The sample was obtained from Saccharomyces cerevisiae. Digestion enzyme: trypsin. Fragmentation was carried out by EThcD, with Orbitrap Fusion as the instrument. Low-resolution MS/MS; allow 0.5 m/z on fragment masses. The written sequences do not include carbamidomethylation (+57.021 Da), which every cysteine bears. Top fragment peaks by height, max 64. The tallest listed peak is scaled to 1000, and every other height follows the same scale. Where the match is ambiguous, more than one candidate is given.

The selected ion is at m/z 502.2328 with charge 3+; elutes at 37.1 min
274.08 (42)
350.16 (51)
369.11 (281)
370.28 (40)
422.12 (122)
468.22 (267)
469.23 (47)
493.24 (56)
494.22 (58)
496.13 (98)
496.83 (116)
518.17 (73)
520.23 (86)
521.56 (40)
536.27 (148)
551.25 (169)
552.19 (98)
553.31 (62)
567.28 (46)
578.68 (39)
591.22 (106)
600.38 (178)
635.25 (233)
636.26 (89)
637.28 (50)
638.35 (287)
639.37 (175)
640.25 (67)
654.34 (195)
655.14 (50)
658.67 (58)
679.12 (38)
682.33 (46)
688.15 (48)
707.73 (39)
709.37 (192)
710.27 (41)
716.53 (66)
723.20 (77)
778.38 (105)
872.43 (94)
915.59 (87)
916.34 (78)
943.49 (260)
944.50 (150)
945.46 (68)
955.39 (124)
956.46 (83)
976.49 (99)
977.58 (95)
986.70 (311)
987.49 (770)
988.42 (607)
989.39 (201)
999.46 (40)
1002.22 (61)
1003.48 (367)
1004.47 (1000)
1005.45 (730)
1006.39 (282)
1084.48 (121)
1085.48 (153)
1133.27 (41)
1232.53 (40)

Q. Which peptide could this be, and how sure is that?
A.
1) GMTDEQVHAFVDR, 0.99

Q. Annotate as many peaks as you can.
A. 274.08 -> z2 | 422.12 -> c4 | 520.23 -> z4 | 536.27 -> y4 | 551.25 -> c5 | 591.22 -> z5 | 600.38 -> z10(2+) | 778.38 -> c7 | 955.39 -> z8 | 1084.48 -> z9 | 1232.53 -> c11

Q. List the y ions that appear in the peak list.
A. y4.

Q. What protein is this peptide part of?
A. Probable ATP-dependent kinase TDA10 (TDA10, P42938), residues 235 to 247.

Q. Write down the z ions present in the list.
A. z2, z4, z5, z8, z9 and z10.